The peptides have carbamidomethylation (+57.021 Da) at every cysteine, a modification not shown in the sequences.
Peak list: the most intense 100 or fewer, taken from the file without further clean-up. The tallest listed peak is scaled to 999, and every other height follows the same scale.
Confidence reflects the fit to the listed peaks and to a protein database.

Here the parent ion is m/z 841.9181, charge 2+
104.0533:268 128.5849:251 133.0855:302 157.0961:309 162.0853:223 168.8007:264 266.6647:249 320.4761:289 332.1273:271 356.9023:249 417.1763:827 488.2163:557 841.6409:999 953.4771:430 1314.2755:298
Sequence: (+43.01)-LMEALEPPLEEQQI (40%)
Peak annotations:
ion	m/z
imm M	104.0533
b1	157.0961
int MEA	332.1273
b3	417.1763
b4	488.2163
y8	953.4771

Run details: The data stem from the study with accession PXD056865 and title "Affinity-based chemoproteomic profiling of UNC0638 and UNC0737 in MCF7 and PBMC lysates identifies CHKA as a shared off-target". The sample was taken from Homo sapiens. Sample conditions: strain: MCF7; material: whole cell lysate; extract: affinity pull-down on immobilised UNC0965 (biotinylated UNC0638). Protein digestion was performed with trypsin. What were the spectra measured on? Q Exactive. The peak lists were processed by MaxQuant, which moves fragments of known charge to their 1+ m/z.